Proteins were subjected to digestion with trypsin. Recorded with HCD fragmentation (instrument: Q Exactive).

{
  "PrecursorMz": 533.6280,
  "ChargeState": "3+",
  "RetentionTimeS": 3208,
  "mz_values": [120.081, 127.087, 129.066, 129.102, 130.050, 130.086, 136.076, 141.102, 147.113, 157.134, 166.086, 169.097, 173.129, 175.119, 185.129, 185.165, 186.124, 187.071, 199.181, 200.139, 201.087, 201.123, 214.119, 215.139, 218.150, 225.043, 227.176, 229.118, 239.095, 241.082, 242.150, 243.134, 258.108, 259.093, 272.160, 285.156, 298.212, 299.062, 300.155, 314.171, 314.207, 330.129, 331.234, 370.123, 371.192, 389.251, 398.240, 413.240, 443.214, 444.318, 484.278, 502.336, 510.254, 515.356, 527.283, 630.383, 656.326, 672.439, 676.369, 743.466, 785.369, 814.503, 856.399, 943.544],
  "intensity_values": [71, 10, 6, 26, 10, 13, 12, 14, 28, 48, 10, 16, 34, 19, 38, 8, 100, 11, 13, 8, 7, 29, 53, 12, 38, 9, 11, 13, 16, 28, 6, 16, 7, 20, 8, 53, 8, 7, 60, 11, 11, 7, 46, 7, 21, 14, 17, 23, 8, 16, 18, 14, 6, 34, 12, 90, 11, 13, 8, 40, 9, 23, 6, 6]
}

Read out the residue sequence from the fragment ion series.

With a charge of 3+, the precursor at m/z 533.6280 amounts to 1597.862 Da as a neutral molecule.

From the C-terminus, the y series, with water plus one proton (19.018) as its origin:
y1 147.113: +128.095 = K
y2 218.150: +71.037 = A
y3 331.234: +113.084 = L/I
y4 444.318: +113.084 = L/I
y5 515.356: +71.038 = A
y6 630.383: +115.027 = D
y7 743.466: +113.083 = L/I
y8 814.503: +71.037 = A
y9 943.544: +129.041 = possibly E
Gap from the last y ion to MH+: 655.33 = a stretch of undetermined residues

The b series is read from the N-terminus and starts from a proton (1.007):
b2 214.119: +213.112 = tentatively G + R, or N + V, order unknown
b3 285.156: +71.037 = A
b4 398.240: +113.084 = L/I
b5 527.283: +129.043 = E
b6 656.326: +129.043 = E
b7 785.369: +129.043 = possibly E
b8 856.399: +71.030 = A

Combined: (213.112 Da)ALEE(129.043 Da)ALDALLAK. These steps give only the mass of each gap. L = Leu or Ile.

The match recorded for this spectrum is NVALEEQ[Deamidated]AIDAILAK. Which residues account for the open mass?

- NV: calculated 213.111, observed 213.112
- Q[Deamidated]: calculated 129.043, observed 129.043
Total: 1597.856 Da calculated, 1597.862 Da from the precursor.

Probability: 98%
Fragment matches:
| m/z | ion |
|---|---|
| 147.113 | y1 |
| 218.150 | y2 |
| 331.234 | y3 |
| 444.318 | y4 |
| 515.356 | y5 |
| 630.383 | y6 |
| 743.466 | y7 |
| 814.503 | y8 |
| 943.544 | y9 |
| 214.119 | b2 |
| 285.156 | b3 |
| 398.240 | b4 |
| 527.283 | b5 |
| 656.326 | b6 |
| 785.369 | b7 |
| 856.399 | b8 |
| 129.102 | y1-H2O |
| 130.086 | y1-NH3 |
| 200.139 | y2-H2O |
| 201.123 | y2-NH3 |
| 314.207 | y3-NH3 |
| 510.254 | b5-NH3 |
| 186.124 | a2 |
| 157.134 | internal AL-CO |
| 185.129 | internal AL |
| 187.071 | internal DA |
| 199.181 | internal IL-CO |
| 201.087 | internal Q[Deamidated]A |
| 215.139 | internal LE-CO |
| 227.176 | internal IL |
| 229.118 | internal ID |
| 241.082 | internal EE-H2O |
| 243.134 | internal LE |
| 259.093 | internal EE |
| 298.212 | internal AIL |
| 300.155 | internal AID |
| 314.171 | internal ALE |
| 330.129 | internal EQ[Deamidated]A |
| 371.192 | internal AIDA |
| 413.240 | internal VALE |
| 443.214 | internal ALEE |